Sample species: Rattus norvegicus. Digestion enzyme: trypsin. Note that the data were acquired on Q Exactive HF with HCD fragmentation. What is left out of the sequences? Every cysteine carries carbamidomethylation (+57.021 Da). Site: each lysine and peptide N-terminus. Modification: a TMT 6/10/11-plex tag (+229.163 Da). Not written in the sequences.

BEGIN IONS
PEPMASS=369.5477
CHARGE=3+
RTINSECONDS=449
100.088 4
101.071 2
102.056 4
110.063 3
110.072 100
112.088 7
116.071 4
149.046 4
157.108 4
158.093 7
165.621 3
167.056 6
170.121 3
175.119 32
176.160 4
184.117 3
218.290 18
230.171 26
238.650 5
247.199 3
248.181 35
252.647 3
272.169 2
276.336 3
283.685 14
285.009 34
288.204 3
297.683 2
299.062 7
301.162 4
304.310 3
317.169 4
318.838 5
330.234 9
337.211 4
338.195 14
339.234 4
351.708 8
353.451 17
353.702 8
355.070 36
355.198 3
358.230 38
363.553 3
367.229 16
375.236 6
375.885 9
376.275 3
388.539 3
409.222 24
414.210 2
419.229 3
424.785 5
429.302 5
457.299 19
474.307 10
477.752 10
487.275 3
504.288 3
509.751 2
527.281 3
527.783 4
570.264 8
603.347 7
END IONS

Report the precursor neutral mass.
1105.621 Da, where the mass equals 3 times (m/z − 1.00728).

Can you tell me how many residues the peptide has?
It contains 7 residues.

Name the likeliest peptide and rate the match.
HHEVSIR - secure

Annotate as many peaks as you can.
102.056 (imm. E), 110.072 (imm. H), 112.088 (imm. R-NH3), 157.108 (y_1-H2O), 158.093 (y_1-NH3), 175.119 (y_1), 184.117 (b_1^2), 230.171 (intact tag), 252.647 (b_2^2), 288.204 (y_2), 317.169 (b_3^2), 339.234 (a_1), 367.229 (b_1), 375.236 (y_3), 474.307 (y_4), 504.288 (b_2), 603.347 (y_5)